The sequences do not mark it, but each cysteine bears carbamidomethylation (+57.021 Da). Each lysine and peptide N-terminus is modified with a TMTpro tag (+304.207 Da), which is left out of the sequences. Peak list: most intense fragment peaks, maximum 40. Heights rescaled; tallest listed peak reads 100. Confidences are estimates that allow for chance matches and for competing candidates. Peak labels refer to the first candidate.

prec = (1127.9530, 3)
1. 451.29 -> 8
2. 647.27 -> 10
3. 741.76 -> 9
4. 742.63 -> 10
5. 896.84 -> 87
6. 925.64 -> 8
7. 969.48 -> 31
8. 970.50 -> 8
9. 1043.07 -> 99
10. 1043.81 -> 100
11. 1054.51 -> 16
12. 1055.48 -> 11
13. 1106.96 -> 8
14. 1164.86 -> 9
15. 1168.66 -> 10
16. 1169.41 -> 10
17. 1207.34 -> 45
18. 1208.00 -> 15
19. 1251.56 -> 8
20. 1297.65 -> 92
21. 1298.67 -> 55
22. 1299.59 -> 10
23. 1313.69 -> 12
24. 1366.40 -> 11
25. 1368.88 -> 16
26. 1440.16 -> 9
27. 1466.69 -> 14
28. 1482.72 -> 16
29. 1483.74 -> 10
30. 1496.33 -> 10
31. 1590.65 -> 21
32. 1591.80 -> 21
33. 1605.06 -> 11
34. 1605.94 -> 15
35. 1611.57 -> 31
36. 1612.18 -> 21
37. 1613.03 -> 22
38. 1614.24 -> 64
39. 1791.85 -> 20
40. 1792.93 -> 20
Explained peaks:
y1 +K 451.29
y3 +PV 647.27
y6 +PPQ 969.48
y10 1482.72
y10²⁺ 741.76
y13 +PLV 1791.85
y13²⁺ 896.84
y16²⁺ +PPV 1043.07
y18²⁺ +NE 1164.86
b7 1054.51
b8 +N 1168.66
b9 +E 1297.65
b12 +PPV 1590.65
b19²⁺ 1207.34
b24²⁺ 1466.69
y6 M+1 970.50
b7 M+1 1055.48
b9 M+1 1298.67
y10 M+1 1483.74
b12 M+1 1591.80
y13 M+1 1792.93
Call: S[Formyl]LFSSAENEPPVPLVGNWRPPQPVK
Match confidence: 15%
Not ruled out: SLFS[Formyl]SAENEPPVPLVGNWRPPQPVK [15%]; SLFSS[Formyl]AENEPPVPLVGNWRPPQPVK [10%]
Neutral mass: 3380.837 Da

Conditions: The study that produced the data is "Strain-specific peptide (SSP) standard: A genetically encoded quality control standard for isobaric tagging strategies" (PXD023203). Species of origin: Mus musculus. Digestion enzyme: trypsin. Fragmentation was carried out by CID, with Orbitrap Eclipse as the instrument. Expect fragment mass errors of up to 0.5 m/z.